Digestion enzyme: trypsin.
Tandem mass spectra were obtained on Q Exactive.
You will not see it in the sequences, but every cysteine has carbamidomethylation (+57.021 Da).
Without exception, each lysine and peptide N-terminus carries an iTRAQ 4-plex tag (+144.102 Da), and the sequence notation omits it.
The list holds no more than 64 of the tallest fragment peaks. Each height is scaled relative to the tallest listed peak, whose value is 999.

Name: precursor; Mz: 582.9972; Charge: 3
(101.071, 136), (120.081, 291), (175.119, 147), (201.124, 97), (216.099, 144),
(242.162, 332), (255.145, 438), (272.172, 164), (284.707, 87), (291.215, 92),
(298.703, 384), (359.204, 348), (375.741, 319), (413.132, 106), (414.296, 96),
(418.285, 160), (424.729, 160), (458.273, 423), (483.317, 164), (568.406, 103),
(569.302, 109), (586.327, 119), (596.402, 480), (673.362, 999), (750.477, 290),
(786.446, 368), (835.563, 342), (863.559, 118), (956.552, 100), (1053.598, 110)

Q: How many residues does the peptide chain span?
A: A total of 14 residues.

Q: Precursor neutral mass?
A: 1745.970 Da, i.e. (m/z − 1.00728) × 3.

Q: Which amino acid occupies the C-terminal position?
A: Arginine, R.

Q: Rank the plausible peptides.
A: RLS[Phospho]LPGLLSQVSPR
Conf.: 0.99
Alternative assignments: nothing close

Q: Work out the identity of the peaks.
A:
101.071: immonium Q
175.119: y1
201.124: int. LS
216.099: int. SQ
242.162: b3-98^2+
255.145: y2-17
272.172: y2
298.703: b4-98^2+
359.204: y3
375.741: b6-98^2+
414.296: b2
424.729: b6^2+
458.273: y4
483.317: b3-98
569.302: y5-17
586.327: y5
596.402: b4-98
673.362: y6
750.477: b6-98
786.446: y7
863.559: b7-98
956.552: y9
1053.598: y10

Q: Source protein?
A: Alsin (Als2, Q920R0), residues 475 to 488.

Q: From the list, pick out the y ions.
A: y1, y2, y3, y4, y5, y6, y7, y9 and y10.

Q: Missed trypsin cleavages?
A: Missed after R1; count 1.

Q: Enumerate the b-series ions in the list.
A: b2 and b6.